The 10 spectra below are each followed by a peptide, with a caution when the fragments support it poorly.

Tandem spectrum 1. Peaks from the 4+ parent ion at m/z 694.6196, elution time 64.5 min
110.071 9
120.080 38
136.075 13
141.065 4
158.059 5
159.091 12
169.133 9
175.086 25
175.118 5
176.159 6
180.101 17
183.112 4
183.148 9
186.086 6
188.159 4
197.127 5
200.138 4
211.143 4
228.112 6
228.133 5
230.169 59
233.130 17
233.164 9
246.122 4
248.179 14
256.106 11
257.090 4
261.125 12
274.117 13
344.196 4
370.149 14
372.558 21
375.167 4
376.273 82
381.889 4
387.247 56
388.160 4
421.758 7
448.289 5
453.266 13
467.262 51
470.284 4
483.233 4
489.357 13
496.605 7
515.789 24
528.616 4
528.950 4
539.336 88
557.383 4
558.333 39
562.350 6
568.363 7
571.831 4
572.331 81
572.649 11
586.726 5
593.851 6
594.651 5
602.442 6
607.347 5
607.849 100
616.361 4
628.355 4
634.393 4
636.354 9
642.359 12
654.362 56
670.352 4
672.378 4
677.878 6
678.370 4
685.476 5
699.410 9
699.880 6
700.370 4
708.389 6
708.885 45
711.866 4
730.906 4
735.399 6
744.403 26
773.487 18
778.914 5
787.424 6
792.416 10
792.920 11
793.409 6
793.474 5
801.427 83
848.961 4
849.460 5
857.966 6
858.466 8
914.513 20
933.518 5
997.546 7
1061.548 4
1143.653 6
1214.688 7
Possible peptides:
1. (tmt)-K(tmt)ADC(cam)PIAW(ox)ANLM(ox)LFDYK(tmt) (0.90)
Elemental formula: C119[13C]12H202N25[15N]3O33S2 | Precursor error: -9.0 ppm | Cleavages seen: 13 of 16 | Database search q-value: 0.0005
Peak identities: immonium F 120.080 | immonium Y 136.075 | immonium W 159.091 | int. PI-CO 183.148 | int. AN 186.086 | int. NL-CO 200.138 | int. PI 211.143 | int. NL 228.133 | tag ion 230.169 | int. LM(ox)-CO 233.130 | int. AW(ox)-CO 246.122 | int. LM(ox) 261.125 | int. AW(ox) 274.117 | int. NLM(ox) 375.167 | y1 376.273 | b3++ 387.247 | int. W(ox)AN 388.160 | b4++ 467.262 | b5++ 515.789 | y2 539.336 | b6++ 572.331 | b7++ 607.849 | y3-H2O 636.354 | y3 654.362 | b8-H2O++ 699.880 | b8-NH3++ 700.370 | b8++ 708.885 | b9-H2O++ 735.399 | b9++ 744.403 | b3 773.487 | b10-H2O++ 792.416 | b10-H2O++ M+1 792.920 | y4 801.427 | b11-H2O++ 848.961 | b11-NH3++ 849.460 | b11++ 857.966 | b11++ M+1 858.466 | y5 914.513 | b4 933.518 | y6-CH4SO 997.546 | y6 1061.548 | b6 1143.653 | b7 1214.688

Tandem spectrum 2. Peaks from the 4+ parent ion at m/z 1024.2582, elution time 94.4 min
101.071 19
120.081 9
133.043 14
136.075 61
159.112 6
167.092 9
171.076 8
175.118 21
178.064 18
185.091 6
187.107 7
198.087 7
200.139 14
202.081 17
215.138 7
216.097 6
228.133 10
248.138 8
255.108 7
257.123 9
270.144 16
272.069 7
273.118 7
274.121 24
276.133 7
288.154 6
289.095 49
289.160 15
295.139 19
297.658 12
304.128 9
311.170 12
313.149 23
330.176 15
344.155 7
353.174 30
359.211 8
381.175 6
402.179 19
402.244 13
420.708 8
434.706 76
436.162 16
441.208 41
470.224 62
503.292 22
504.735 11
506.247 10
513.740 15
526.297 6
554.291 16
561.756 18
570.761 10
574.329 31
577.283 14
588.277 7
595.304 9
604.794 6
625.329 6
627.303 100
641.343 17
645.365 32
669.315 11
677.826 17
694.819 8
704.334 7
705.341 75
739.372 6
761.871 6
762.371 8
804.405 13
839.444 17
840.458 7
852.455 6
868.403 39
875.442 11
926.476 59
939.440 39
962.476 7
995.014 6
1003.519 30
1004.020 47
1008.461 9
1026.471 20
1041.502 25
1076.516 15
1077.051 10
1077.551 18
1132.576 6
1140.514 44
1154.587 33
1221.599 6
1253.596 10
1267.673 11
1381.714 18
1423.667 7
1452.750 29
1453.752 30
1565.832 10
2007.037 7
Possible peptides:
1. (tmt)-EM(ox)AQYASNITSVLC(cam)QFPSQQIANILDSH(cam)AATLNR (0.90)
Elemental formula: C172[13C]4H282N49[15N]O58S2 | Precursor error: -4.0 ppm | Cleavages seen: 25 of 33 | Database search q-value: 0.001
Peak identities: immonium Q 101.071 | immonium F 120.081 | immonium C(cam) 133.043 | immonium Y 136.075 | int. SV-CO 159.112 | y1 175.118 | int. PS 185.091 | int. SV 187.107 | int. SQ-H2O 198.087 | int. NI-CO 200.139 | int. SN 202.081 | int. IT 215.138 | int. SQ 216.097 | int. NI 228.133 | int. QF-CO 248.138 | int. ASN-H2O 255.108 | int. QQ 257.123 | int. TSV-H2O 270.144 | int. ASN 273.118 | int. LC(cam) 274.121 | int. QF 276.133 | int. TSV 288.154 | int. C(cam)Q 289.095 | y2 289.160 | int. PSQ-H2O 295.139 | int. PSQ 313.149 | int. SQQ 344.155 | b1 359.211 | int. LC(cam)Q 402.179 | y3 402.244 | int. C(cam)QF 436.162 | int. PSQQ 441.208 | y4 503.292 | b2 506.247 | int. PSQQI 554.291 | y5 574.329 | b3 577.283 | y11-H2O++ 625.329 | b4-CH4SO 641.343 | y6 645.365 | b4 705.341 | b5-CH4SO 804.405 | y7 839.444 | b5 868.403 | b6-CH4SO 875.442 | y8 926.476 | b6 939.440 | b7-CH4SO 962.476 | y18-NH3++ 995.014 | y18++ 1003.519 | y18++ M+1 1004.020 | b7-H2O 1008.461 | b7 1026.471 | y9 1041.502 | b8-CH4SO 1076.516 | y19++ 1077.051 | y19++ M+1 1077.551 | y20-NH3++ 1132.576 | b8 1140.514 | y10 1154.587 | b9 1253.596 | y11 1267.673 | y12 1381.714 | b11-H2O 1423.667 | y13 1452.750 | y13 M+1 1453.752 | y14 1565.832

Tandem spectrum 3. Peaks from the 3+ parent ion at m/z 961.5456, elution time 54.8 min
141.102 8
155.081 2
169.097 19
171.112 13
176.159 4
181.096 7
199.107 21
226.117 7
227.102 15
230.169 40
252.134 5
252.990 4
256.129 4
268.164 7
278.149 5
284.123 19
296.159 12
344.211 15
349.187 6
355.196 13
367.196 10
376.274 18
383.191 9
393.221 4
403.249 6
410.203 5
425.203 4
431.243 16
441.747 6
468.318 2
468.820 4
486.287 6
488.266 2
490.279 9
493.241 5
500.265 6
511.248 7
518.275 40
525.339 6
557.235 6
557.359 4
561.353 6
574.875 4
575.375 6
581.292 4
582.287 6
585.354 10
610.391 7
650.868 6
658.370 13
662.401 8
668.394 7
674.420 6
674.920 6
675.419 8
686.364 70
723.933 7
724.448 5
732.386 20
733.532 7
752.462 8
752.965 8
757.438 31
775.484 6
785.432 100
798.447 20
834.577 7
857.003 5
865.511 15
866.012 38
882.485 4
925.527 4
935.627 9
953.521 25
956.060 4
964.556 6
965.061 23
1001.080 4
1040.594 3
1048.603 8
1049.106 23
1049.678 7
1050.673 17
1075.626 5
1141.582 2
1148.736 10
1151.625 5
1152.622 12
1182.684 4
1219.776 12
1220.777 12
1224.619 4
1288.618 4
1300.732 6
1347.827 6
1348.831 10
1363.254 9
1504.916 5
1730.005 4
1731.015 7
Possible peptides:
1. (tmt)-NSSPAVPAPTPEGVQAVNTTK(tmt)K(tmt) picked at isotope +2 (0.75)
2. (tmt)-NSSPAVPAPTPEGVQ(deam)AVNTTK(tmt)K(tmt) picked at isotope +1 (0.25)
Peak identities for the first candidate: int. PA-CO 141.102 | int. PA 169.097 | int. AV 171.112 | int. PT-H2O 181.096 | int. PT 199.107 | int. PE 227.102 | tag ion 230.169 | int. SPA 256.129 | int. PAV 268.164 | int. PTP-H2O 278.149 | int. PEG 284.123 | int. PTP 296.159 | b1 344.211 | int. SPAV 355.196 | int. PAPT 367.196 | y1 376.274 | int. PEGV 383.191 | a2 403.249 | int. PTPE 425.203 | b2 431.243 | y4++ 468.318 | y4++ M+1 468.820 | a3 490.279 | b3-H2O 500.265 | int. PEGVQ 511.248 | b3 518.275 | y5++ 525.339 | y6++ 574.875 | y6++ M+1 575.375 | int. PTPEGV 581.292 | int. PEGVQA 582.287 | y7++ 610.391 | a5 658.370 | y8++ 674.420 | y8++ M+1 674.920 | y8++ M+2 675.419 | b5 686.364 | y2 733.532 | y10++ 752.462 | y10++ M+1 752.965 | a6 757.438 | b6 785.432 | y3 834.577 | y12-NH3++ 857.003 | y12++ 865.511 | y12++ M+1 866.012 | b7 882.485 | a8 925.527 | y4 935.627 | b8 953.521 | y14++ 964.556 | y14++ M+1 965.061 | y16++ 1048.603 | y16++ M+1 1049.106 | y5 1049.678 | y5 M+1 1050.673 | y6 1148.736 | b10 1151.625 | b10 M+1 1152.622 | y7 1219.776 | y7 M+1 1220.777 | y8 1347.827 | y8 M+1 1348.831 | y12 1730.005 | y12 M+1 1731.015

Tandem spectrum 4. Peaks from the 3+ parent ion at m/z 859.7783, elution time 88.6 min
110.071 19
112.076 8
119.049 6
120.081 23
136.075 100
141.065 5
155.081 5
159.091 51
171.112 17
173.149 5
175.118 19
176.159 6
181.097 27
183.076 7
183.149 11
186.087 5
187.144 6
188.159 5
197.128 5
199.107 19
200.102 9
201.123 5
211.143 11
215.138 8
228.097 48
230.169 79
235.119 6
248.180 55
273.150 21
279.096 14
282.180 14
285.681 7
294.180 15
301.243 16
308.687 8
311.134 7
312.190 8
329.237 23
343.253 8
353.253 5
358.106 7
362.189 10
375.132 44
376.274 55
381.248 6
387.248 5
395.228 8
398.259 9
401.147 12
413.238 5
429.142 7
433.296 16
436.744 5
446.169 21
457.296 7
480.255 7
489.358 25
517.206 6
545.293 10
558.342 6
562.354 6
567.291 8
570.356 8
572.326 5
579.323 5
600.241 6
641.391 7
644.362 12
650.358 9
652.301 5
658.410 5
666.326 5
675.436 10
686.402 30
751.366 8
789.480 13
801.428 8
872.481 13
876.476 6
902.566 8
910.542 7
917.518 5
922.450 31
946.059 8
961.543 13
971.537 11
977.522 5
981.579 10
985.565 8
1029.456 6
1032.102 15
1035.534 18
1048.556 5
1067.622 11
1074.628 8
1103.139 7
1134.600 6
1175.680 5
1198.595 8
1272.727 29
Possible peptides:
1. (tmt)-VC(cam)M(diox)VYDLYPTLTPLAVAYAR (0.75)
Peak identities: immonium Y 136.075 | y1 175.118 | tag ion 230.169 | a1 301.243 | b1 329.237 | y4 480.255 | y5 579.323 | y6 650.358 | b3 652.301 | b4 751.366 | y9 961.543 | b6 1029.456 | y10 1074.628 | y11 1175.680 | y12 1272.727

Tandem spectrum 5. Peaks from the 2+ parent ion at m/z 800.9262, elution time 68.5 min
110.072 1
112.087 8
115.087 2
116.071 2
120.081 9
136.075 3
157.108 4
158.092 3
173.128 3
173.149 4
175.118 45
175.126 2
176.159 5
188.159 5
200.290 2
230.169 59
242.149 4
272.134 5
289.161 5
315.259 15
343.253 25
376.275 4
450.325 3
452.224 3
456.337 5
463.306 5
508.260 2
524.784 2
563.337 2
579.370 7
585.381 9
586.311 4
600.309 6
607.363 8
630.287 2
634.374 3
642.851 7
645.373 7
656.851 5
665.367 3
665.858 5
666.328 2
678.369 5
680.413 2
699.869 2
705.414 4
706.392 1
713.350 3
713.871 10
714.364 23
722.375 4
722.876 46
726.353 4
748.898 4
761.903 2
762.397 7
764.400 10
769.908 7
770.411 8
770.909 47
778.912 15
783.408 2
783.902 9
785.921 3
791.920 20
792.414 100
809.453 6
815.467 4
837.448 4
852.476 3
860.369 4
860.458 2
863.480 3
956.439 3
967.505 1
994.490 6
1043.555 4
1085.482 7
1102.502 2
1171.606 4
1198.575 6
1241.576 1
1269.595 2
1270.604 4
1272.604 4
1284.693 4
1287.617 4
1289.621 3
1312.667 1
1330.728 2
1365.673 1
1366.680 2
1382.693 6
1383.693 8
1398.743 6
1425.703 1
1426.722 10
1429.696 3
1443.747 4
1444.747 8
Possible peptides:
1. (tmt)-LLETESFQLNR plus a sodium ion in place of a proton (+21.982 Da), site not determined (0.90)
Peak identities: immonium R-NH3 112.087 | immonium F 120.081 | y1-H2O 157.108 | y1-NH3 158.092 | y1 175.118 | tag ion 230.169 | y2-NH3 272.134 | y2 289.161 | a1 315.259 | b1 343.253 | b2 456.337 | a3 579.370 | b3 607.363 | y6 764.400 | precursor-H2O++ 791.920 | precursor-NH3++ 792.414 | a5 809.453 | b5 837.448 | y8 994.490 | y10-NH3 1241.576 | a10 1398.743 | b10 1426.722

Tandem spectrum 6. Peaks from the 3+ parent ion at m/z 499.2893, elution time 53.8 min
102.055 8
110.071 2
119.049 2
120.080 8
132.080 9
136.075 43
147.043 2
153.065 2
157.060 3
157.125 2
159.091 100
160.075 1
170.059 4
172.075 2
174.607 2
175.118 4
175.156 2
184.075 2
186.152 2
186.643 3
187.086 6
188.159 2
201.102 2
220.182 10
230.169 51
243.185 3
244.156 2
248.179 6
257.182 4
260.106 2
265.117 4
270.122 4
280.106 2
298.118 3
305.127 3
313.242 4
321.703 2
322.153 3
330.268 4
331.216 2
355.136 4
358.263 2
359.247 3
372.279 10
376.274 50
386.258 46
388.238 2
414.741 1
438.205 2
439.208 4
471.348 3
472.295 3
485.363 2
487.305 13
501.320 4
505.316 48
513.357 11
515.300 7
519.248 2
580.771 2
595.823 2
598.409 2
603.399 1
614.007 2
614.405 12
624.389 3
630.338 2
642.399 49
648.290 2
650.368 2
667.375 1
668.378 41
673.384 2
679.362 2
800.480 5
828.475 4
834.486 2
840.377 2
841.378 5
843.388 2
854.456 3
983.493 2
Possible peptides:
1. (tmt)-IK(ac)EWYEK(tmt) (0.90)
Elemental formula: C66[13C]8H112N12[15N]2O18 | Precursor error: -1.8 ppm | Cleavages seen: 5 of 6 | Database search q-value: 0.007
Peak identities: immonium E 102.055 | immonium Y 136.075 | immonium W 159.091 | tag ion 230.169 | y2-H2O++ 244.156 | b2-H2O++ 248.179 | b2++ 257.182 | b3++ 321.703 | y1-H2O 358.263 | y1-NH3 359.247 | y1 376.274 | b4++ 414.741 | a2 485.363 | y2-H2O 487.305 | y2 505.316 | b2 513.357 | a3 614.405 | b3-H2O 624.389 | b3 642.399 | y3-H2O 650.368 | y3 668.378 | a4 800.480 | b4 828.475 | y4 854.456 | y5 983.493

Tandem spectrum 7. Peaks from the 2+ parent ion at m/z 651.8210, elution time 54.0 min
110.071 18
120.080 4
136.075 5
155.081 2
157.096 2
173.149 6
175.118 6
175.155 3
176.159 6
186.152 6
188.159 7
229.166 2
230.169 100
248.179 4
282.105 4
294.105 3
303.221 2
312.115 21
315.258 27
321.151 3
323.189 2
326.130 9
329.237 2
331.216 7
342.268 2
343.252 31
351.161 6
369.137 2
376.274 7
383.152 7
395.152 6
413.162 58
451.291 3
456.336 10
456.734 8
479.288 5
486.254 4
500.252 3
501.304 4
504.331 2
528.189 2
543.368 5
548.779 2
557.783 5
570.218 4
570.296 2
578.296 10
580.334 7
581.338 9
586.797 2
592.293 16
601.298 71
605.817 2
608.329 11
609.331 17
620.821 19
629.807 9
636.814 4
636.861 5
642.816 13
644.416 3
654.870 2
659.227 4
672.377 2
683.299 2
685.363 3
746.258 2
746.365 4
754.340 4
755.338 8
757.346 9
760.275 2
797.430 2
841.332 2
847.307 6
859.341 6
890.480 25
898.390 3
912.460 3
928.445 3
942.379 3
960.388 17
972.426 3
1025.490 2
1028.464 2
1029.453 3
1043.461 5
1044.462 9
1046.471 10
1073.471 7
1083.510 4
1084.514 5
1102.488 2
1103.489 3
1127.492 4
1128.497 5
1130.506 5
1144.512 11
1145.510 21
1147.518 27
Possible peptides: no reliable match

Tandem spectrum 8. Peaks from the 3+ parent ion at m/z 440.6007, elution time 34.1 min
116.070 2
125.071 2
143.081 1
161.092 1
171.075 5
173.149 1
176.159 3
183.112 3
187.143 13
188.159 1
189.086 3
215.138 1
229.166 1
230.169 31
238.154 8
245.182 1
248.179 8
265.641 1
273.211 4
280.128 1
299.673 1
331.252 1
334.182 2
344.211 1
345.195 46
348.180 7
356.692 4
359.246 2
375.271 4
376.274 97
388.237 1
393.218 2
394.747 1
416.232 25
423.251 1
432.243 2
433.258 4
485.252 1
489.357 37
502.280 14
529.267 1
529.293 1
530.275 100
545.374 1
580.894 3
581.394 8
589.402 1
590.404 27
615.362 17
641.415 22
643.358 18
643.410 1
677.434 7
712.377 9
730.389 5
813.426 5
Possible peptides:
1. (tmt)-N(deam)ANLSTIK(tmt) (0.99)
Elemental formula: C52[13C]8H104N12[15N]2O18 | Precursor error: -4.5 ppm | Cleavages seen: 7 of 7 | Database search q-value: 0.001
Peak identities: int. ST-CO 161.092 | int. ST-H2O 171.075 | int. TI-CO 187.143 | int. ST 189.086 | int. TI 215.138 | tag ion 230.169 | y2++ 245.182 | b1 345.195 | y1-NH3 359.246 | y1 376.274 | a2 388.237 | b2 416.232 | y2 489.357 | a3 502.280 | b3 530.275 | y3 590.404 | a4 615.362 | b4 643.358 | y4 677.434 | b5-H2O 712.377 | b5 730.389 | b6-H2O 813.426

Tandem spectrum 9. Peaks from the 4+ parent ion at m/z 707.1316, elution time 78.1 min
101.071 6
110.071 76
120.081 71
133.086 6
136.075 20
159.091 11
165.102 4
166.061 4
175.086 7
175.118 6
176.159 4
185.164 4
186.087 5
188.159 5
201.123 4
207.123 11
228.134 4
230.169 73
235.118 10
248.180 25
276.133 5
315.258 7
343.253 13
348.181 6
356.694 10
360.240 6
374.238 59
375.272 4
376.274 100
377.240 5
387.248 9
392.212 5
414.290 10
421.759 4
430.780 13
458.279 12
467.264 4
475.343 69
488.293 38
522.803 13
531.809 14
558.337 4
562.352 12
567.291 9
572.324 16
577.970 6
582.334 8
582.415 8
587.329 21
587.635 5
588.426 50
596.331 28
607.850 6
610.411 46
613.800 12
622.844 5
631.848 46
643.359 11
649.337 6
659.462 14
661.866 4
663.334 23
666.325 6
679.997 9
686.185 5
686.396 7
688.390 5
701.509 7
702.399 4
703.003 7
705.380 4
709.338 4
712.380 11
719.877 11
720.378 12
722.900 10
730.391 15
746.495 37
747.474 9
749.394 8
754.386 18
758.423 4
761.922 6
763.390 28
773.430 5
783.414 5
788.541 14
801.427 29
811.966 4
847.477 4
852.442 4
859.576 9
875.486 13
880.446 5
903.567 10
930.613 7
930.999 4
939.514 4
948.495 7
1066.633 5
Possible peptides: no reliable match

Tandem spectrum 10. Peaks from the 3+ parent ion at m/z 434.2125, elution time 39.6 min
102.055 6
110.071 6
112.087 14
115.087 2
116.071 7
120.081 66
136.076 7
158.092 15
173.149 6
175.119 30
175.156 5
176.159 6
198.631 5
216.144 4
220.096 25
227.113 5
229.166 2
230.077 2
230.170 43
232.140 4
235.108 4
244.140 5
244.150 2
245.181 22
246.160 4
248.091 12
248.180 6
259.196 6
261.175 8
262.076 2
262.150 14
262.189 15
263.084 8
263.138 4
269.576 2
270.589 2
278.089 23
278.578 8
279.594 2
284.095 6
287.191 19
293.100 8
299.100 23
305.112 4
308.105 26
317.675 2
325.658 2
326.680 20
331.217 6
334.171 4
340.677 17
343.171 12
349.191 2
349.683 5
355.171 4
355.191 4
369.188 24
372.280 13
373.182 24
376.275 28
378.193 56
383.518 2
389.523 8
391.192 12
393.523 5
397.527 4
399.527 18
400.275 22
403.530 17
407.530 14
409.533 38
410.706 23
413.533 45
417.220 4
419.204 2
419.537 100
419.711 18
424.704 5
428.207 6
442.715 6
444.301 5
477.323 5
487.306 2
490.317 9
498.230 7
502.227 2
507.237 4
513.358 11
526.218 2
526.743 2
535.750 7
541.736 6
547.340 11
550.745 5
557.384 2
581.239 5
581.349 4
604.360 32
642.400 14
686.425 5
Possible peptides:
1. (tmt)-TLLEGEESR, carrying a calcium ion in place of two protons (+37.947 Da) at an undetermined site (0.40)
Peak identities: immonium E 102.055 | immonium R-NH3 112.087 | y1-NH3 158.092 | y1 175.119 | tag ion 230.170 | y2-H2O 244.140 | y2 262.150 | y4-H2O++ 270.589 | y4++ 279.594 | y5-H2O++ 299.100 | y5++ 308.105 | b1 331.217 | y3-H2O 373.182 | y3 391.192 | precursor-H2O+++ 428.207 | b2 444.301 | b3 557.384 | b4 686.425

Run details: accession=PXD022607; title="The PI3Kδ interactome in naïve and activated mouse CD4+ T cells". Sampled organism(s): Mus musculus. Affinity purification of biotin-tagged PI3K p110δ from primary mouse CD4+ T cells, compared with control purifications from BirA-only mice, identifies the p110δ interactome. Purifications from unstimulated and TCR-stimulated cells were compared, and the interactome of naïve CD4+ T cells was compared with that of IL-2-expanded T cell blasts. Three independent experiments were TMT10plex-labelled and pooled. Digestion was done with trypsin. Tandem mass spectra were obtained on Q Exactive Plus by means of HCD fragmentation.